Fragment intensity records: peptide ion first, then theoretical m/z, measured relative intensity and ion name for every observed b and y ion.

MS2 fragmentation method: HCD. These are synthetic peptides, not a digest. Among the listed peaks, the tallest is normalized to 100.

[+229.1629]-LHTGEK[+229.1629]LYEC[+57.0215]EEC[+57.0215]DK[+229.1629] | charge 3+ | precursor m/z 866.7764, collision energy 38
343.25 62 b1
376.28 100 y1
480.31 27 b2
491.30 14 y2
562.85 21 b6++
581.36 9 b3
619.39 19 b7++
638.38 5 b4
651.33 23 y3
700.92 9 b8++
765.44 15 b9++
767.42 14 b5
780.38 16 y4
909.42 6 y5
909.98 5 b11++
916.45 7 y10++
974.50 12 b12++
1009.48 17 y12++
1060.01 7 y13++
1069.45 17 y6
1112.03 17 b14++
1128.54 10 y14++
1198.49 7 y7
1361.56 11 y8
1474.64 6 y9

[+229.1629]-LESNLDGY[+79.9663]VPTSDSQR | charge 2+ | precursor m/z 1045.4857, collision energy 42
175.12 52 y1
303.18 10 y2
343.25 46 b1
390.21 100 y3
472.30 44 b2
505.24 11 y4
559.33 18 b3
592.27 10 y5
673.37 29 b4
693.32 2 y6
786.46 8 b5
790.37 21 y7
889.44 4 y8
901.48 20 b6
958.50 14 b7
1189.49 7 y10
1201.53 6 b8
1304.52 1 y11
1417.60 1 y12

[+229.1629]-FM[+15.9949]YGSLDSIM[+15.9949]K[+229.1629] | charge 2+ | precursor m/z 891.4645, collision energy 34
376.28 100 y1
377.24 100 b1
523.31 25 y2
524.27 33 b2
636.40 8 y3
687.34 17 b3
723.43 50 y4
831.39 17 b5
838.45 8 y5
944.47 8 b6
1059.50 25 b7
1095.59 8 y8
1258.66 8 y9

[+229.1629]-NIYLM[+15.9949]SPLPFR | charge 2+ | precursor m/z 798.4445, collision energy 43
175.12 41 y1
322.19 2 y2
344.21 100 b1
419.24 22 y3
457.30 55 b2
532.32 2 y4
620.36 49 b3
629.38 30 y5
716.41 14 y6
733.44 26 b4
880.48 2 b5
967.51 2 b6